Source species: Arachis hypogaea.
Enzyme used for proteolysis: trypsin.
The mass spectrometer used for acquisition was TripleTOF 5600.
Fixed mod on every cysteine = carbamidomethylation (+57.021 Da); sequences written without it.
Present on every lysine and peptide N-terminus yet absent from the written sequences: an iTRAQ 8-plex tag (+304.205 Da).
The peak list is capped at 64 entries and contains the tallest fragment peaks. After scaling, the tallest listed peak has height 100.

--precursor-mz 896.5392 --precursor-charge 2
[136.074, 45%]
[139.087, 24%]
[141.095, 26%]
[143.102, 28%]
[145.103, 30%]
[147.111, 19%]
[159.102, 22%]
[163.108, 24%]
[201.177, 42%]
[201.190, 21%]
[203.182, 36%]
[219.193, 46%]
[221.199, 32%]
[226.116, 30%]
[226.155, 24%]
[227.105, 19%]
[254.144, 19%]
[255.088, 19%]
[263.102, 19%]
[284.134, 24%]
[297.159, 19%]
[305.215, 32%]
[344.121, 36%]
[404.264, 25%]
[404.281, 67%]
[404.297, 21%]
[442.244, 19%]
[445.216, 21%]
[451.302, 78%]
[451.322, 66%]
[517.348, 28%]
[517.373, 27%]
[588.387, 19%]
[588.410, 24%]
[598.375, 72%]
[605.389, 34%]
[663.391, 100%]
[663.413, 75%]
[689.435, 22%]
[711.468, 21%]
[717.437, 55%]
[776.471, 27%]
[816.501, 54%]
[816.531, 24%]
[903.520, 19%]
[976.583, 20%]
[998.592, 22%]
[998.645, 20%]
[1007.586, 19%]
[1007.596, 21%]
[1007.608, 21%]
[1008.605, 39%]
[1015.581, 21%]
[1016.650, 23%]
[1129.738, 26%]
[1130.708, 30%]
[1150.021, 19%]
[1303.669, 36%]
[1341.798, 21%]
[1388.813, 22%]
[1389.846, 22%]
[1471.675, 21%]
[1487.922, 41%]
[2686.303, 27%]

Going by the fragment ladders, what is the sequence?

The precursor at m/z 896.5392, charge 2+, has a neutral mass of 1791.064 Da.

y-ion ladder, read starting at the C-terminus, from H2O plus a proton (19.018):
y1 451.322: +432.304 = K(+304.21)
y3 663.391: +212.069 = a gap, perhaps D + P
y4 776.471: +113.080 = L/I
y6 976.583: +200.112 = a gap, perhaps L/I + S, or T + V
y 1388.813: +412.230 = unidentified residues
Final y -> MH+: 403.26 = V with the terminal +304.21

b ladder, read from the N-terminal end, beginning with a proton (1.007):
b1 404.281: +403.274 = V with the terminal +304.21
b2 517.373: +113.092 = L/I
b3 588.410: +71.037 = A
b4 717.437: +129.027 = E
b5 816.501: +99.064 = V
b6 903.520: +87.019 = S

Between the cleavages of b 903.520 and y 776.471, by the precursor mass: 113.09 = L/I

That gives VLAEVSLL<212.069>K; these steps do not settle the rest. Any L could be I.

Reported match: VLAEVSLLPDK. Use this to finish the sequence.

PD weighs 212.080, for the gap of 212.069.
Total: 1791.097 Da calculated, 1791.064 Da from the precursor.

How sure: confident, 99%
Fragment assignments:
404.28 → b1
451.32 → y1
517.37 → b2
588.41 → b3
663.39 → y3
717.44 → b4
776.47 → y4
816.50 → b5
903.52 → b6
976.58 → y6
998.59 → b7-H2O
1341.80 → b10
1388.81 → y10